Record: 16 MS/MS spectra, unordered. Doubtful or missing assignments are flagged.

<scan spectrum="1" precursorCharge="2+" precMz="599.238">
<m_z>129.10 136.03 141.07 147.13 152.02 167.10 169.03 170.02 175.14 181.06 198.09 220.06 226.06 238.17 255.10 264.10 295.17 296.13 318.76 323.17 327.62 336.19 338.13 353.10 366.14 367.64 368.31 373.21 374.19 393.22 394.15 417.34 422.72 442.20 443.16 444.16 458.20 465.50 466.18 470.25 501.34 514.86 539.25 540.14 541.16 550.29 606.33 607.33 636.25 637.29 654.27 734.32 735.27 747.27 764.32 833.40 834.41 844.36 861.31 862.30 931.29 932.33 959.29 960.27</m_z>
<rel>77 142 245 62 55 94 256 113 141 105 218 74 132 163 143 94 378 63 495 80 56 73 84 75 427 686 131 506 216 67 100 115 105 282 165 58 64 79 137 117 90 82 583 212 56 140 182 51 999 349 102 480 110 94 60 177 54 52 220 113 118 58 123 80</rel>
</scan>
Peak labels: b2-H3PO4 at 141.07; y1 at 175.14; b3-H3PO4 at 238.17; b3 at 336.19; y2-H2O at 338.13; y4-H3PO4 at 442.20; precursor-H3PO4^2+ at 550.29; y7-H2O at 747.27; y8-H3PO4 at 764.32; y8-H2O at 844.36; y9-H3PO4 at 861.31; y9 at 959.29; y9 isotope at 960.27
Suggested sequence: S[Phospho]APPPAGPST[Phospho]R
Probability: 0.55
Could also be: S[Phospho]APPPAGPS[Phospho]TR [0.40]
Measured neutral mass: 1196.461 Da

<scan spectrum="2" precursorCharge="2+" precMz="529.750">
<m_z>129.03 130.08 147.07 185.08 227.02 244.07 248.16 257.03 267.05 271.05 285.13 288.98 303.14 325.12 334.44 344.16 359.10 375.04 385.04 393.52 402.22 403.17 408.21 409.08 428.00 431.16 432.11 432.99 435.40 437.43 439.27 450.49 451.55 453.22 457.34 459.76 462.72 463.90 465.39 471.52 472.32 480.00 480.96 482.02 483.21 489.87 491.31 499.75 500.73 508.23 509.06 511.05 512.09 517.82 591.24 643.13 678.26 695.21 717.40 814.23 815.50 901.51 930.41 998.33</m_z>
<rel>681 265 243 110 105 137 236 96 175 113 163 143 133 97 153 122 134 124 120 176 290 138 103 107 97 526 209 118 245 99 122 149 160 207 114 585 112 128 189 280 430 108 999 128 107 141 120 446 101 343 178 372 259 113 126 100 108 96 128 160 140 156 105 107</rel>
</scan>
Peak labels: y1-H2O at 129.03; y1 at 147.07; y2 at 248.16; y7^2+ at 437.43; b5-H3PO4 at 453.22; precursor-H3PO4^2+ at 480.96; y4 at 508.23; y5-H3PO4 at 591.24; y6-H3PO4 at 678.26; b8-H3PO4 at 814.23; y8 at 930.41
Suggested sequence: KGPST[Phospho]PYTK
Probability: 0.50
Could also be: KGPS[Phospho]TPYTK [0.45]
Measured neutral mass: 1057.485 Da

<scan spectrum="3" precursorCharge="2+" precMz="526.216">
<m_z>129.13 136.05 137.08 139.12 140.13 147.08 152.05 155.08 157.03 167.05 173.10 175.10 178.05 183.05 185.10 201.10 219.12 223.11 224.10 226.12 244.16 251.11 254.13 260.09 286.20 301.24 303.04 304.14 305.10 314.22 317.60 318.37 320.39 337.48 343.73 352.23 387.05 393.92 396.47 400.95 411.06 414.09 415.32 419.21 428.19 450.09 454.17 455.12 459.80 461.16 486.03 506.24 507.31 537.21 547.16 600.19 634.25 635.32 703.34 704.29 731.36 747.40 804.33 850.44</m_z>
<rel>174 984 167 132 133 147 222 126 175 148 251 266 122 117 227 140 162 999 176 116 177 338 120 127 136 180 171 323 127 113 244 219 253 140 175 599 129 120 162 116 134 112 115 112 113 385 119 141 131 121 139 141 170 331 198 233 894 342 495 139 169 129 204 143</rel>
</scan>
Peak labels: imm(Y) at 136.05; y1-H2O at 157.03; y1 at 175.10; a2 at 223.11; b2 at 251.11; y2 at 303.04; y5^2+ at 317.60; y6-H3PO4^2+ at 352.23; y3 at 450.09; y4 at 537.21; y5 at 634.25; y5 isotope at 635.32; y6-H3PO4 at 703.34; y6-H3PO4 isotope at 704.29
Suggested sequence: SYS[Phospho]PSFQR
Probability: 0.99
Could also be: nothing close
Molecular formula: C43H63N12O17P
Monoisotopic mass: 1050.4172 Da
Measured neutral mass: 1050.417 Da

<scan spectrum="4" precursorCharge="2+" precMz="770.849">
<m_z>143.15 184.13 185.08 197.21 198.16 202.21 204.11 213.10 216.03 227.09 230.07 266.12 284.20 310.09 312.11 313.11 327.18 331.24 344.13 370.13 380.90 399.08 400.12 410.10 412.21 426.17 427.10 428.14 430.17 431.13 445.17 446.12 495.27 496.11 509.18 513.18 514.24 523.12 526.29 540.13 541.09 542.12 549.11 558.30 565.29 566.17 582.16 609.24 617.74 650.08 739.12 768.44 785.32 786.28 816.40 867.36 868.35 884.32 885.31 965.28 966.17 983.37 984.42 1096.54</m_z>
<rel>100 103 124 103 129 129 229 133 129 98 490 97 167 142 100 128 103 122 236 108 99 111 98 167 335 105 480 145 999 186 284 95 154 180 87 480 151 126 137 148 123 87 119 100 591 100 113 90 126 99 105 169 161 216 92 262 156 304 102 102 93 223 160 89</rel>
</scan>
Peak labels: y2 at 204.11; b2-NH3 at 213.10; b2 at 230.07; b3 at 344.13; y4-H2O at 412.21; b4-H2O at 427.10; y4 at 430.17; y4 isotope at 431.13; b4 at 445.17; b4 isotope at 446.12; y5-H3PO4 at 513.18; y5-H3PO4 isotope at 514.24; b5-H2O at 540.13; b5 at 558.30; y7 at 785.32; y8-NH3 at 867.36; y8-NH3 isotope at 868.35; y8 at 884.32; y8 isotope at 885.31; y9 at 983.37; y9 isotope at 984.42; y10 at 1096.54
Suggested sequence: NDNTLVVSST[Phospho]PEGK
Probability: 0.40
Could also be: NDNTLVVSS[Phospho]TPEGK [0.30]; NDNTLVVS[Phospho]STPEGK [0.30]
Measured neutral mass: 1539.683 Da

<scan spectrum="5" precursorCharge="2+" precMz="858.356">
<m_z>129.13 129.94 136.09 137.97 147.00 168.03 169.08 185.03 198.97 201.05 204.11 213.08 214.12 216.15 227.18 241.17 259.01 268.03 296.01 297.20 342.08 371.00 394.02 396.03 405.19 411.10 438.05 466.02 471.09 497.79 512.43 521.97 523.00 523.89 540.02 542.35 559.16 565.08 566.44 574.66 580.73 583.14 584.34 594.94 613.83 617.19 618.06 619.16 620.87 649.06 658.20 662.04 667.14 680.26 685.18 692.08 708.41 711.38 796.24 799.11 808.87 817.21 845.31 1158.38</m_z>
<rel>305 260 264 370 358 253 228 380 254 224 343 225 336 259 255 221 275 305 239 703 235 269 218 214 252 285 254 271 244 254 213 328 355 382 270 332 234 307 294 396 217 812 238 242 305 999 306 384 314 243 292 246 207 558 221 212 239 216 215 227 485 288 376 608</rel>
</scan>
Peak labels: y1-H2O at 129.13; imm(Y) at 136.09; y1 at 147.00; b2 at 214.12; y2-NH3 at 259.01; b3-H3PO4 at 297.20; y3 at 405.19; b4-H2O at 540.02; y5 at 617.19; y5 isotope at 618.06; y7 at 817.21; y10 at 1158.38
Suggested sequence: VNT[Phospho]YPEDSLPDEEK
Probability: 0.55
Could also be: VNTY[Phospho]PEDSLPDEEK [0.40]
Measured neutral mass: 1714.697 Da

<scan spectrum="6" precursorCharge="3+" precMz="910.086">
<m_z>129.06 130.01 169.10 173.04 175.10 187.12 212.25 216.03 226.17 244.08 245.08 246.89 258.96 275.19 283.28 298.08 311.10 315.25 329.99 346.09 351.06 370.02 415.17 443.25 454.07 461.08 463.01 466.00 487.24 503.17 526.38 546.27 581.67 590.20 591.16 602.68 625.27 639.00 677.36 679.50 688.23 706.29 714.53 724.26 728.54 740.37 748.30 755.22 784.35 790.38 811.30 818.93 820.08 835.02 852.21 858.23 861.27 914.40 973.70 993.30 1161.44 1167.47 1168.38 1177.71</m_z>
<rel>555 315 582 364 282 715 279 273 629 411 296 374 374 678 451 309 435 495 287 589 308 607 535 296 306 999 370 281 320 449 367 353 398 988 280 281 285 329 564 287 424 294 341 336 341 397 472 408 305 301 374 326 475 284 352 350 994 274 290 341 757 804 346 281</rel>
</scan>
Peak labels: no ion series assigned
Suggested sequence: unidentified
Measured neutral mass: 2727.236 Da

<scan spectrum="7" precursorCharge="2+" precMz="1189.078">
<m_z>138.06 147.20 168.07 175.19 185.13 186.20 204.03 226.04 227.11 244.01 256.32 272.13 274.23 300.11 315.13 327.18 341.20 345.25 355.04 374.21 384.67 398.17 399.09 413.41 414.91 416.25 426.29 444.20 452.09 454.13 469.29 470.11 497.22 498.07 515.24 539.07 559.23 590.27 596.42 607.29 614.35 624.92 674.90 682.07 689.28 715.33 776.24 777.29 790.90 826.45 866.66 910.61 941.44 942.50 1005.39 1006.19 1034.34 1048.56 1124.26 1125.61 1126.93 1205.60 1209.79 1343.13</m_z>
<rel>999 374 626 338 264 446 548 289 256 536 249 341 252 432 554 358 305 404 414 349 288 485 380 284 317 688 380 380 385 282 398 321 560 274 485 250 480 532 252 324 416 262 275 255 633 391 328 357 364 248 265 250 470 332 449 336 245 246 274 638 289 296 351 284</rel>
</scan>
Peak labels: no ion series assigned
Suggested sequence: not identified
Measured neutral mass: 2376.141 Da

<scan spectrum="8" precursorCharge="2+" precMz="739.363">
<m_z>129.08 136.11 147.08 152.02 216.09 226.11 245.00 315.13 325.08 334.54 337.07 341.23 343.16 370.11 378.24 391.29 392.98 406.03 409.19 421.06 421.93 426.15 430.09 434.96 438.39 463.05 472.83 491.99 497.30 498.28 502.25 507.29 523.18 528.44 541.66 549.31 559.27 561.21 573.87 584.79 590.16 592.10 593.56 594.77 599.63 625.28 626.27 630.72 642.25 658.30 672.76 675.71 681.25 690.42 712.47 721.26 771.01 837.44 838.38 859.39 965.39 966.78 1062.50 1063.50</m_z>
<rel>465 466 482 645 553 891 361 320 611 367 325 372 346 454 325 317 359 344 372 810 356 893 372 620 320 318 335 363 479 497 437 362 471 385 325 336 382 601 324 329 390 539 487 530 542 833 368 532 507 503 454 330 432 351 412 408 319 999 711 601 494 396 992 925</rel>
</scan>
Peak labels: y4 at 426.15; y5 at 497.30; y6 at 625.28; y6 isotope at 626.27; b6-H3PO4 at 642.25; precursor-H3PO4^2+ at 690.42; y8 at 837.44; y9 at 965.39; y10 at 1062.50
Suggested sequence: YAT[Phospho]PQVIQAPGPR
Probability: 0.99
Could also be: nothing close
Molecular formula: C63H101N18O21P
Monoisotopic mass: 1476.7126 Da
Measured neutral mass: 1476.711 Da

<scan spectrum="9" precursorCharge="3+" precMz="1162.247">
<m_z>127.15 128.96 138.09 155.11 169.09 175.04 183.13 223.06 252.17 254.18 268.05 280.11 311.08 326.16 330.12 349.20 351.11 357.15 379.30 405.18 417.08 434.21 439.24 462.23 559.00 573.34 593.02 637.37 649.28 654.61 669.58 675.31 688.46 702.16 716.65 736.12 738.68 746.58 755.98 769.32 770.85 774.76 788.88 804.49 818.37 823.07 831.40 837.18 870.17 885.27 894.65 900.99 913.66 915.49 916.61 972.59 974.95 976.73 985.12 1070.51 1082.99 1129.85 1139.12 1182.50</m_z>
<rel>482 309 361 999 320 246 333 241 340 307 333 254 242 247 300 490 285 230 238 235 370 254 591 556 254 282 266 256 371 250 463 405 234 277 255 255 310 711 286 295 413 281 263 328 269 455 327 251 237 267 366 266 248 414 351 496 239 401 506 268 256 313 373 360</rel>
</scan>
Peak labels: no ion series assigned
Suggested sequence: unknown
Measured neutral mass: 3483.719 Da

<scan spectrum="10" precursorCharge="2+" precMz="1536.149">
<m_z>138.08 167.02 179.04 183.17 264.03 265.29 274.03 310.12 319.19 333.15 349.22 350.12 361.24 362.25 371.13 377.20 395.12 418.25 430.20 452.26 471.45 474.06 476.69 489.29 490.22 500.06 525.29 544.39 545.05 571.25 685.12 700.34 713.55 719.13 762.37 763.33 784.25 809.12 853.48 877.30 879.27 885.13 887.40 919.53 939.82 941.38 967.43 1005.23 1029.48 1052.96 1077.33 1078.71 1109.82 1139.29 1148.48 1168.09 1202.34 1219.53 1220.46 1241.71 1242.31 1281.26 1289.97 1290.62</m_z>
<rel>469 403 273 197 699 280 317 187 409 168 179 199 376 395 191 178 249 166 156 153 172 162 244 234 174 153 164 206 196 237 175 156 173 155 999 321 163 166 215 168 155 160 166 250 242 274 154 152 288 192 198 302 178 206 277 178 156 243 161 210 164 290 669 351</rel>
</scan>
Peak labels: no ion series assigned
Suggested sequence: not identified
Measured neutral mass: 3070.283 Da

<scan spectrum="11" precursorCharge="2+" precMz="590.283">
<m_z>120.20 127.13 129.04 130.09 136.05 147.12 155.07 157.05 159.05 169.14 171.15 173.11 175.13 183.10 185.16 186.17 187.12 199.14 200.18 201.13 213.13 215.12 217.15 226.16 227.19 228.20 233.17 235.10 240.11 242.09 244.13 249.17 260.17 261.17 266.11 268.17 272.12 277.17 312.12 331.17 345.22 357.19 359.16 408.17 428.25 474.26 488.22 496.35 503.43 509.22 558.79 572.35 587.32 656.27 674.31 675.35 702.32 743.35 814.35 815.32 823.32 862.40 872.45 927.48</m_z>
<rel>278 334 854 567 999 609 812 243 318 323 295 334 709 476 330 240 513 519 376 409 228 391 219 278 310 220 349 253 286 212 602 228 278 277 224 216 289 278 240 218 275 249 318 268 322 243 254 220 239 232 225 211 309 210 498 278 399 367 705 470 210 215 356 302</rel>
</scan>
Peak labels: imm(F) at 120.20; a2 at 127.13; b2 at 155.07; y1-H2O at 157.05; y1 at 175.13; a3 at 240.11; b3 at 268.17; y2 at 272.12; y3 at 359.16; b5-H3PO4 at 408.17; b5-H2O or y4-H2O at 488.22; b7-H2O or y6-H2O at 656.27; y6 at 674.31; y6 isotope at 675.35; y7-H3PO4 at 743.35; y8-H3PO4 at 814.35; y8-H3PO4 isotope at 815.32; y7-H2O at 823.32; y9-H3PO4 at 927.48
Suggested sequence: GPLAS[Phospho]PAFSPR
Probability: 0.95
Could also be: nothing close
Molecular formula: C50H79N14O17P
Monoisotopic mass: 1178.5485 Da
Measured neutral mass: 1178.551 Da

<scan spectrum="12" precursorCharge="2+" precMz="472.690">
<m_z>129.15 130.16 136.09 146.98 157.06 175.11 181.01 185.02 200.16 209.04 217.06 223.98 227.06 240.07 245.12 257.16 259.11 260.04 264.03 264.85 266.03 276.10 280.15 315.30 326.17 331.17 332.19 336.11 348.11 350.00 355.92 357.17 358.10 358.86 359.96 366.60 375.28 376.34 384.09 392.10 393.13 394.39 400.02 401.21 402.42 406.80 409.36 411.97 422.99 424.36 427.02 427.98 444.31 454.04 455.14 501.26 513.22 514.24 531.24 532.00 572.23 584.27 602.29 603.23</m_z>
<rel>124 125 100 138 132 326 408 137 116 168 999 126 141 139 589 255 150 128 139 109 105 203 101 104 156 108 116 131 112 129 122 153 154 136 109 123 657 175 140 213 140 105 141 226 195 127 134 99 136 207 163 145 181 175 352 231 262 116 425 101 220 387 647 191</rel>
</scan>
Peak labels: y1 at 175.11; a2 at 217.06; b2-H2O at 227.06; b2 at 245.12; y2 at 276.10; y3 at 375.28; y3 isotope at 376.34; y5-H3PO4 at 531.24; y6-H3PO4 at 602.29; y6-H3PO4 isotope at 603.23
Suggested sequence: DEAS[Phospho]SVTR
Probability: 0.65
Could also be: DEASS[Phospho]VTR [0.35]
Measured neutral mass: 943.365 Da

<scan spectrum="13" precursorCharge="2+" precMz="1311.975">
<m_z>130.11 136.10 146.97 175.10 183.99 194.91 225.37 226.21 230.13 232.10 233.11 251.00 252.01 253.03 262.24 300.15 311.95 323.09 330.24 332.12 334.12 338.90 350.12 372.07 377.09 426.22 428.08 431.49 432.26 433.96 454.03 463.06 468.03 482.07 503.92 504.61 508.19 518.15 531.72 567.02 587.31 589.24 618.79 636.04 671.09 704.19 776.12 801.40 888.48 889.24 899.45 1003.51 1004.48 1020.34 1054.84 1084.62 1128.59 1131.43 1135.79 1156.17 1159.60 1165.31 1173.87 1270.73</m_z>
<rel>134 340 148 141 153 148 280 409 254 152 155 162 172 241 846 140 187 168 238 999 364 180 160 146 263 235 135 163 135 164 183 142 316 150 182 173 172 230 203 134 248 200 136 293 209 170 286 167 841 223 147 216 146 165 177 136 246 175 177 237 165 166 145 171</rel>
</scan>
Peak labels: imm(Y) at 136.10; y1 at 175.10; b2 at 226.21; y2 at 262.24; b3-H2O at 323.09; y3 at 377.09; y5 at 589.24; b5 at 671.09; y6 or b11-H3PO4^2+ at 704.19; y7 at 801.40; y8 at 888.48; y9 at 1003.51; y9 isotope at 1004.48; b9-H3PO4 at 1165.31
Suggested sequence: KPDYS[Phospho]S[Phospho]S[Phospho]EEELDDSPDVLDSR
Probability: 0.65
Could also be: KPDY[Phospho]SS[Phospho]S[Phospho]EEELDDSPDVLDSR [0.15]; KPDY[Phospho]S[Phospho]S[Phospho]SEEELDDSPDVLDSR [0.10]; KPDY[Phospho]S[Phospho]SS[Phospho]EEELDDSPDVLDSR [0.10]
Measured neutral mass: 2621.935 Da

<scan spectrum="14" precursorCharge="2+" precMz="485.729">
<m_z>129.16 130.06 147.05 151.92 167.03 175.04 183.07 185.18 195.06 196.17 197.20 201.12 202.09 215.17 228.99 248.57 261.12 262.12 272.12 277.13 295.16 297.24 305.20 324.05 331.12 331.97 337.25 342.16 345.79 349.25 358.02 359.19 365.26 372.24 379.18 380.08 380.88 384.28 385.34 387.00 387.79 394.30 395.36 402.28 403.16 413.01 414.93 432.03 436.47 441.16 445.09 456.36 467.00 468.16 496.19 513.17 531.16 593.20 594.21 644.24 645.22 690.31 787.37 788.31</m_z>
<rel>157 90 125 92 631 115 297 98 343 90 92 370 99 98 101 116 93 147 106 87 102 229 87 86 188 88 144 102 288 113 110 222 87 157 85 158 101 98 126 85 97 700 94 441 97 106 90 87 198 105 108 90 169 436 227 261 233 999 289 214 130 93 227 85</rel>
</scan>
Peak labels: y1 at 175.04; b2-H3PO4 at 183.07; y2 at 272.12; y3-NH3 at 342.16; y6^2+ at 345.79; y3 at 359.19; y4 at 496.19; y5 at 593.20; y6 at 690.31
Suggested sequence: LS[Phospho]PPHSPR
Probability: 0.99
Could also be: nothing close
Molecular formula: C39H64N13O14P
Monoisotopic mass: 969.4433 Da
Measured neutral mass: 969.443 Da

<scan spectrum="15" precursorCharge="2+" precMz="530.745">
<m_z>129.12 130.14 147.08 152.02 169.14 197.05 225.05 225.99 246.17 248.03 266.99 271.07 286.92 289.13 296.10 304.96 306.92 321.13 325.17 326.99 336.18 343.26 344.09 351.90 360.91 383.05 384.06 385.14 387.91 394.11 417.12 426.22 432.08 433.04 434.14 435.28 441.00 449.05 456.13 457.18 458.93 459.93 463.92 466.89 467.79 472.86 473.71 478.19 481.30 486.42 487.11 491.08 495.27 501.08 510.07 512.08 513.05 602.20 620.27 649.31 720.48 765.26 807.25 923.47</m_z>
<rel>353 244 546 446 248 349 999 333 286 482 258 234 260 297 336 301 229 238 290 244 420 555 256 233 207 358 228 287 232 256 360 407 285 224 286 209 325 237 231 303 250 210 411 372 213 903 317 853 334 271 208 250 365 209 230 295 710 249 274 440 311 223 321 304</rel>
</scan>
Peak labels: y1-H2O at 129.12; y1 at 147.08; a2 at 197.05; b2 at 225.05; y2 at 246.17; b3 at 296.10; y3-H2O at 325.17; y3 at 343.26; y4-H3PO4 at 426.22; b5-H2O at 432.08; precursor-H3PO4^2+ at 481.30; b7-H3PO4 at 620.27; y7 at 765.26; y9 at 923.47
Suggested sequence: HSAPGST[Phospho]PVK
Probability: 0.75
Could also be: HSAPGS[Phospho]TPVK [0.20]
Measured neutral mass: 1059.475 Da

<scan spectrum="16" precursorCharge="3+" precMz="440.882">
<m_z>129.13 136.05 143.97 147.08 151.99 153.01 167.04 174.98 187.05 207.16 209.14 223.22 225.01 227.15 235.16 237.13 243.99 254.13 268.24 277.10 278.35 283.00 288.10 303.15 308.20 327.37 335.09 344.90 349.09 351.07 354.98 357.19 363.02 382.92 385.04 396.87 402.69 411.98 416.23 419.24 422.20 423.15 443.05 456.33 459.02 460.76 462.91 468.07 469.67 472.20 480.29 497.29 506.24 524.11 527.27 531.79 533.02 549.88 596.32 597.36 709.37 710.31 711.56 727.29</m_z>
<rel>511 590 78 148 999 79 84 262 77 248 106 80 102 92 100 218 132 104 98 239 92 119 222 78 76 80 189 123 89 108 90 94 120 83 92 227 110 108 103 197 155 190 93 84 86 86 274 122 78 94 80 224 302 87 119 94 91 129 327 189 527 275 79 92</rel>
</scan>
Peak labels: y1 at 174.98; y2 or b3 at 288.10; b7-H3PO4^2+ at 335.09; y3-H3PO4 at 357.19; y6^2+ at 396.87; b4 at 416.23
Suggested sequence: LSSKLS[Phospho]AVS[Phospho]LR
Probability: 0.45
Could also be: LS[Phospho]SKLSAVS[Phospho]LR [0.35]; LSS[Phospho]KLSAVS[Phospho]LR [0.15]
Measured neutral mass: 1319.624 Da

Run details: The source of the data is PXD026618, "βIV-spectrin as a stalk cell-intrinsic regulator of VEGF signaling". The sample was prepared from Mus musculus. Measured on Orbitrap Fusion Lumos. Fragments were measured at unit resolution, so match them within 0.5 m/z.